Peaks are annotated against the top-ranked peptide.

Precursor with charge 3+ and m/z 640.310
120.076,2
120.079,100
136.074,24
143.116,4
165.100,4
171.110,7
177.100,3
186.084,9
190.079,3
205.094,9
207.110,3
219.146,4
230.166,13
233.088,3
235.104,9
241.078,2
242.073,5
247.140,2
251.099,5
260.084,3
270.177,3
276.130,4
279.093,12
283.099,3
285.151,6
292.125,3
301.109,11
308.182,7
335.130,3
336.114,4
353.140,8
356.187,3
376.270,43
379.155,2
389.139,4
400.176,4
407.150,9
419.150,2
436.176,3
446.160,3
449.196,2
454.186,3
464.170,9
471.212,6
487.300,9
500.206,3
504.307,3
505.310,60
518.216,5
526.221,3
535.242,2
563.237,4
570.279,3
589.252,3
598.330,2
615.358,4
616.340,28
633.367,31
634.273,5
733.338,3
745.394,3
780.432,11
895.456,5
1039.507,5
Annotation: 376.270 is y1+ +K(+229.16); 505.310 is y2+ +E; 633.367 is y3+ +Q; 780.432 is y4+ +F; 895.456 is y5+ +D; 1039.507 is y7+ +GS; 279.093 is b2+ +YD; 336.114 is b3+ +G; 464.170 is b4+ +Q; 563.237 is b5+ +V; 634.273 is b6+ +A; 733.338 is b7+ +V; 487.300 is y2-H2O+; 615.358 is y3-H2O+; 616.340 is y3-NH3+; 308.182 is y3-H2O++; 446.160 is b4-H2O+; 251.099 is a2+; 436.176 is a4+; 535.242 is a5+; 143.116 is int VA-CO; 171.110 is int VA; 177.100 is int FG-CO; 186.084 is int GQ; 205.094 is int FG; 219.146 is int VF-CO; 242.073 is int GSD-H2O; 247.140 is int VF; 260.084 is int GSD; 270.177 is int VAV; 276.130 is int FQ; 285.151 is int GQV; 292.125 is int FGS; 301.109 is int DGQ; 356.187 is int GQVA; 400.176 is int DGQV; 407.150 is int FGSD; 120.079 is F immonium; 136.074 is Y immonium; 230.166 is whole tag
Interpretation: YDGQVAVFGSDFQEK(+229.16)
Conf.: confident
PTMs: a TMT 6/10/11-plex tag on K15
Molecular formula: C84[13C]4H128N19[15N]O28
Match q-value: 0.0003
Order taken from the database: Y1-D2, G9-S10

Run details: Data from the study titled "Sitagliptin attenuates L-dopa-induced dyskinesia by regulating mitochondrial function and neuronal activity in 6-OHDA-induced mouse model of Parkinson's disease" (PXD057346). In terms of species, the sample is from Mus musculus. Proteins were proteolysed with trypsin. Peptides were fragmented with HCD and the spectra were recorded on Orbitrap Exploris 240.